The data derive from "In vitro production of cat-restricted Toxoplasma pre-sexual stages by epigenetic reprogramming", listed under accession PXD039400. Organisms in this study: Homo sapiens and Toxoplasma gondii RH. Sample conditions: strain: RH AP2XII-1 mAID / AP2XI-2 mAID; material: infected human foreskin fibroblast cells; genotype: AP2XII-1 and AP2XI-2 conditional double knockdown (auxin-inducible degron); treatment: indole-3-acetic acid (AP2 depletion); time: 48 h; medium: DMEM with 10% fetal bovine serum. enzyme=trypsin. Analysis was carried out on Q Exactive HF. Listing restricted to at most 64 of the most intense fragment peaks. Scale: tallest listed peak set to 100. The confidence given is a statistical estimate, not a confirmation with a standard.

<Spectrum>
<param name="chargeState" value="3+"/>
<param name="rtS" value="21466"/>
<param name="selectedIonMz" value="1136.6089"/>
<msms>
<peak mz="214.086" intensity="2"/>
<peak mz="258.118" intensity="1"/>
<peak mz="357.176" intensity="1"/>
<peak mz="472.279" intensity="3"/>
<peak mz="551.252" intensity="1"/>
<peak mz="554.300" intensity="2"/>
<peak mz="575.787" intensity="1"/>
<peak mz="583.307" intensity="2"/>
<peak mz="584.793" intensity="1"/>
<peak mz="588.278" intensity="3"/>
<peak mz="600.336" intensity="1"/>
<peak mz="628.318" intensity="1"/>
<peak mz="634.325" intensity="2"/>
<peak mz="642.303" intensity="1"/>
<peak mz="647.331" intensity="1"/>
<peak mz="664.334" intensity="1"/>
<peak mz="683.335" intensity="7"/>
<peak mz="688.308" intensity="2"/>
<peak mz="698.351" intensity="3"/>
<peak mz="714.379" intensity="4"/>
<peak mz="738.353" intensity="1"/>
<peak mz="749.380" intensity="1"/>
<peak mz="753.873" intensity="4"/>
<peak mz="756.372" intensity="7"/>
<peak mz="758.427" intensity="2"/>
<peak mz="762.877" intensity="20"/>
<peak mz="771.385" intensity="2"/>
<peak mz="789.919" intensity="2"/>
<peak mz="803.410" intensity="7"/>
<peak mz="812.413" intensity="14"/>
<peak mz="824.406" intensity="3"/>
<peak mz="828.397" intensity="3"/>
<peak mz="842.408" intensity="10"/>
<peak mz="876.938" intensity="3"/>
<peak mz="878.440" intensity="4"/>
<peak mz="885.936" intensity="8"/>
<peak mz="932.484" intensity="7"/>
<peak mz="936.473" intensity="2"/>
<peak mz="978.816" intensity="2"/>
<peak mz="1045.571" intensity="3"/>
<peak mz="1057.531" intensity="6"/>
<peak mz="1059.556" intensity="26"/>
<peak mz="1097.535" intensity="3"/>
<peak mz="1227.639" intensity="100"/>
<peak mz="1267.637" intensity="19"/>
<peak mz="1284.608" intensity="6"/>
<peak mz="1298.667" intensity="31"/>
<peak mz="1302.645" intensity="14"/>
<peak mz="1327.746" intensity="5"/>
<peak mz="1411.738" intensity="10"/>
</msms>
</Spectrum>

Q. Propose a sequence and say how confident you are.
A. LQSHFASAPGTAVQEVFLLLAPAPTFNQPVEK 99%

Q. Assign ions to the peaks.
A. 1227.639 = y11 | 1298.667 = y12 | 1059.556 = y9 | 762.877 = b15++ | 1267.637 = b13 | 812.413 = b16++ | 1411.738 = y13 | 842.408 = b8 | 885.936 = b17++ | 803.410 = b16-H2O++ | 753.873 = b15-H2O++ | 714.379 = y6 | 824.406 = b8-H2O | 588.278 = int. PTFNQ | 876.938 = b17-H2O++ | 472.279 = y4 | 1097.535 = b11 | 698.351 = b14++ | 583.307 = y5-NH3 | 771.385 = b7 | 634.325 = b13++ | 584.793 = b12++ | 357.176 = int. VQE | 575.787 = b12-H2O++ | 600.336 = y5

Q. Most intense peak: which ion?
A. What appears at m/z 1227.639 is y11, namely the last 11 residues (PAPTFNQPVEK), charge 1+.

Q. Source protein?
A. Dense granule protein GRA12 (BN1205_082410, B9QDT9, Toxoplasma gondii), residues 194 to 225.

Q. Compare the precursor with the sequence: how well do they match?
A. Referenced to the computed m/z of 1136.6048, the error is +3.6 ppm.

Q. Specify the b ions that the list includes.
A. b7, b8, b11, b12, b13, b14, b15, b16 and b17.